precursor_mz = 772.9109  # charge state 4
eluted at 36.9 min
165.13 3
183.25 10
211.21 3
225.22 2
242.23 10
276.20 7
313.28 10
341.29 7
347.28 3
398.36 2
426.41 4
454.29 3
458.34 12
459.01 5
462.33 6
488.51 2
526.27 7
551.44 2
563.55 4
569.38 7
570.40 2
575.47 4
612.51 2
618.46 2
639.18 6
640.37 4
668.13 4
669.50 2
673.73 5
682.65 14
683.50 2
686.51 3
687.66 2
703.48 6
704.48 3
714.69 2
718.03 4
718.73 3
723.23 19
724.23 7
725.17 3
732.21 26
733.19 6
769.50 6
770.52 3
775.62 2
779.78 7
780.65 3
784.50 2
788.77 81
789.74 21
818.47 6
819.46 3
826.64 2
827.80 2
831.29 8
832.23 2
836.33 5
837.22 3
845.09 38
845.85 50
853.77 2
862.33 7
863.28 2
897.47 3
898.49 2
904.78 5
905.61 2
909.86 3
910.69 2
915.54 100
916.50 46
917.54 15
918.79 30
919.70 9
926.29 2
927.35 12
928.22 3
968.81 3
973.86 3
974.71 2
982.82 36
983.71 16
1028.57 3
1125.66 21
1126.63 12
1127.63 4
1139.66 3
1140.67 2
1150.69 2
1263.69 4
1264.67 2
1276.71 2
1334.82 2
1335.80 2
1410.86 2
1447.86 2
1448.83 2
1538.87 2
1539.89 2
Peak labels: 225.22: b2-NH3 | 242.23: b2 | 276.20: y2 | 313.28: b3 | 347.28: y3 | 426.41: b4 | 458.34: y8 2+ | 462.33: y4 | 575.47: y5 | 669.50: b6 | 682.65: b12 2+ or y18-H2O 3+ | 703.48: y6 | 704.48: y6 M+1 | 723.23: b13-H2O 2+ | 732.21: b13 2+ | 784.50: b7 | 788.77: b14 2+ | 818.47: y7 | 819.46: y7 M+1 | 845.09: b15 2+ | 897.47: y8-H2O | 915.54: y8 | 916.50: y8 M+1 | 918.79: b16 2+ | 982.82: b17 2+ | 1028.57: y9 | 1125.66: y10 | 1126.63: y10 M+1 | 1139.66: b10 | 1140.67: b10 M+1 | 1276.71: b11
Proposed sequence: LQAINEDKNIHSVLIFQPLPDQIDAEK
Posterior probability: 99%
Modifications: none
Formula: C138H222N36O44
Precursor mass error: -3.1 ppm
Matched intensity: 60%

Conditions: The sample: organism: enrichment culture (Acetobacterium wieringae and Comamonas sp.); material: cells; medium: H2/bicarbonate minimal medium; treatment: no isoprene; time: 10 days. Proteolysis: trypsin. Acquired on Orbitrap Fusion Lumos with HCD. The fragment scans are low resolution (about ±0.5 m/z).